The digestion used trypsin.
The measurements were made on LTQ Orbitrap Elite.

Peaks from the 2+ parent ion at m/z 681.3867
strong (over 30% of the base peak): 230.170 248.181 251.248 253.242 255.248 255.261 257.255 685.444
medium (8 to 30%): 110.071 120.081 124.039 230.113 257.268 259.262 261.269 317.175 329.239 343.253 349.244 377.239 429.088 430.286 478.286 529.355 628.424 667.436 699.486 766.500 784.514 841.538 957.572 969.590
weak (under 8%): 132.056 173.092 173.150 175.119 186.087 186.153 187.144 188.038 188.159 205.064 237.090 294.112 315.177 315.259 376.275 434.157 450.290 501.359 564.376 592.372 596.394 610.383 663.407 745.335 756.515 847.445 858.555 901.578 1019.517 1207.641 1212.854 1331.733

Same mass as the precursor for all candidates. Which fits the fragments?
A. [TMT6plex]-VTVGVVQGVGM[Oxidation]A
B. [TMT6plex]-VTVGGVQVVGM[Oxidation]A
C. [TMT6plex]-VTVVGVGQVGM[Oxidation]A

Candidate C: [TMT6plex]-VTVVGVGQVGM[Oxidation]A. Matched b and y ions stand at 8 for A, 6 for B and 10 for C.

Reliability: 99%
Marked peaks: 230.170: tag ion; 685.444: b5; 529.355: b3; 628.424: b4; 430.286: b2; 841.538: b7; 969.590: b8; 667.436: b5-H2O; 784.514: b6; 329.239: b1; 230.113: y3-CH4SO; 766.500: b6-H2O; 756.515: a6; 173.092: y2-CH4SO; 237.090: y2; 501.359: a3; 294.112: y3